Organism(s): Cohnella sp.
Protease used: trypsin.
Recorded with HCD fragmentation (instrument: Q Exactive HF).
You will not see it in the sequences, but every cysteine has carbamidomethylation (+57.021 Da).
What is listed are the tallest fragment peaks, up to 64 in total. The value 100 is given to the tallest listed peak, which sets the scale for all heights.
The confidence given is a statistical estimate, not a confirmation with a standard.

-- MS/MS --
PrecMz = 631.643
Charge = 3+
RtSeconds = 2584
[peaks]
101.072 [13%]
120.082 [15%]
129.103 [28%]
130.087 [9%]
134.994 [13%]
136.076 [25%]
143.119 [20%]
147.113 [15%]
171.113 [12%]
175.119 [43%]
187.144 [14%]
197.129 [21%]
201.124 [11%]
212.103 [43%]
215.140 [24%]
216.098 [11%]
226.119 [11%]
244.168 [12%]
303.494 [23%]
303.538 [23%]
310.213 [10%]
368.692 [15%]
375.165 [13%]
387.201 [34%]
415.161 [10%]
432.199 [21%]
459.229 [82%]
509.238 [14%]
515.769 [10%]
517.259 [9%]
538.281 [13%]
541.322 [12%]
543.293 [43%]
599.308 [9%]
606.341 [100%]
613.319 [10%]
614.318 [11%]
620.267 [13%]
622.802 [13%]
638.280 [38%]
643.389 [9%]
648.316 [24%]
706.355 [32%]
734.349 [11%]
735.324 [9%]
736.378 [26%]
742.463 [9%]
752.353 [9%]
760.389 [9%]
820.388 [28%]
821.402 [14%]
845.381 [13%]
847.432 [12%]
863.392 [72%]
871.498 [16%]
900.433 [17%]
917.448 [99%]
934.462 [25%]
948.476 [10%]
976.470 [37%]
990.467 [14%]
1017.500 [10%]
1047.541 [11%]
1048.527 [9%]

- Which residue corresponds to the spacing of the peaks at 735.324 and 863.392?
  The interval measures 128.068 and matches glutamine (Q), residue mass 128.059.

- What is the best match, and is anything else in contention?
  ELHEEPQIPNYGVPDR
Assignment confidence: very strong

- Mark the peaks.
  175.119 [y1] | 387.201 [y3] | 543.293 [y5] | 706.355 [y6] | 820.388 [y7] | 917.448 [y8] | 459.229 [y8²⁺] | 515.769 [y9²⁺] | 509.238 [b4] | 638.280 [b5] | 735.324 [b6] | 863.392 [b7] | 432.199 [b7²⁺] | 976.470 [b8] | 900.433 [y8-NH3] | 620.267 [b5-H2O] | 845.381 [b7-H2O] | 215.140 [a2] | 948.476 [a8] | 197.129 [internal VP] | 212.103 [internal PN] | 226.119 [internal PQ] | 375.165 [internal PNY] | 101.072 [imm(Q)] | 136.076 [imm(Y)]

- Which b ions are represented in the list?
  b4, b5, b6, b7 and b8.